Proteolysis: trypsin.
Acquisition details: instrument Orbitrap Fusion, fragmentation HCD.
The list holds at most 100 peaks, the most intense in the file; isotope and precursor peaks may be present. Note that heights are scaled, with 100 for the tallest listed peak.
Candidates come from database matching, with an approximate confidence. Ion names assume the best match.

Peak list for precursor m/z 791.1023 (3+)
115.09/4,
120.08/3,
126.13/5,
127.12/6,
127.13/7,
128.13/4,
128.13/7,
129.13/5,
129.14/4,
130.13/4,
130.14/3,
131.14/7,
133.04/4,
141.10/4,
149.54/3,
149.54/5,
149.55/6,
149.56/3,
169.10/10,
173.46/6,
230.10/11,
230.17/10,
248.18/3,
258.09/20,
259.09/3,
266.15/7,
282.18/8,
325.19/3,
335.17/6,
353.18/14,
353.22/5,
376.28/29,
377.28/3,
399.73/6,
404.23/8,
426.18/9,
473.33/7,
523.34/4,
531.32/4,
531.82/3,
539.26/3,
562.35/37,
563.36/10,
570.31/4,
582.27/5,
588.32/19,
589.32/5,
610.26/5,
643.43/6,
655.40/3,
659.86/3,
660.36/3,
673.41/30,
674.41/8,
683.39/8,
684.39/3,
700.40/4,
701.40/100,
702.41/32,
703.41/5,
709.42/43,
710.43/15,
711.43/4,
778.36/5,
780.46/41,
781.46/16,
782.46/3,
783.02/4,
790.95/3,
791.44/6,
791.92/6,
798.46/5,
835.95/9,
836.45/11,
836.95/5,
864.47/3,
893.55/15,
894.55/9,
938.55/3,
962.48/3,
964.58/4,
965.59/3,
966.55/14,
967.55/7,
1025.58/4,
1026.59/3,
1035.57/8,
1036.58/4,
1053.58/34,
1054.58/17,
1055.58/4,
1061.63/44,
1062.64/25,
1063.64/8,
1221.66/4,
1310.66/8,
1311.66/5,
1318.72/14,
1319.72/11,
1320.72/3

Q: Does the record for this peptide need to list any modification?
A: Yes. Modification(s): a TMT 6/10/11-plex tag on the N-terminus, carbamidomethylation on C11 and a TMT 6/10/11-plex tag on K18.

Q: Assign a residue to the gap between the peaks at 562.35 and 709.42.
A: For a gap of 147.07, the match is phenylalanine (F), with residue mass 147.07.

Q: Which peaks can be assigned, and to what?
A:
mz,ion
120.08,imm F
126.13,reporter ion
127.12,reporter ion
127.13,reporter ion
128.13,reporter ion
128.13,reporter ion
129.13,reporter ion
129.14,reporter ion
130.13,reporter ion
130.14,reporter ion
131.14,reporter ion
133.04,imm C(cam)
141.10,internal-PA-CO
169.10,internal-PA
230.10,internal-PC[Carbamidomethyl]-CO
230.17,whole tag
258.09,internal-PC[Carbamidomethyl]
259.09,internal-PC[Carbamidomethyl] isotope
266.15,internal-PPA
282.18,internal-PAL
353.18,internal-PPAS
353.22,internal-PALA
376.28,y1+
377.28,y1+ isotope
404.23,b2+
426.18,internal-PC[Carbamidomethyl]PA
531.32,y7++
531.82,y7++ isotope
539.26,internal-PC[Carbamidomethyl]PAL
562.35,y2+
563.36,y2+ isotope
570.31,b4-H2O+
588.32,b4+
589.32,b4+ isotope
659.86,y9++
660.36,y9++ isotope
673.41,a5+
674.41,a5+ isotope
683.39,b5-H2O+
684.39,b5-H2O+ isotope
701.40,b5+
702.41,b5+ isotope
703.41,b5+ 2nd isotope
709.42,y3+
710.43,y3+ isotope
711.43,y3+ 2nd isotope
780.46,y4+
781.46,y4+ isotope
798.46,b6+
835.95,y13++
836.45,y13++ isotope
836.95,y13++ 2nd isotope
893.55,y5+
894.55,y5+ isotope
938.55,a8+
964.58,y6+
965.59,y6+ isotope
966.55,b8+
967.55,b8+ isotope
1025.58,a9+
1026.59,a9+ isotope
1035.57,b9-H2O+
1036.58,b9-H2O+ isotope
1053.58,b9+
1054.58,b9+ isotope
1055.58,b9+ 2nd isotope
1061.63,y7+
1062.64,y7+ isotope
1063.64,y7+ 2nd isotope
1221.66,y8+
1310.66,b11+
1311.66,b11+ isotope
1318.72,y9+
1319.72,y9+ isotope
1320.72,y9+ 2nd isotope

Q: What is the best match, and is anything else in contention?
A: [TMT6plex]-SSPSLPPASPC[Carbamidomethyl]PALAFWK[TMT6plex] - very strong

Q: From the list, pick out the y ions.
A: y1, y2, y3, y4, y5, y6, y7, y8, y9 and y13.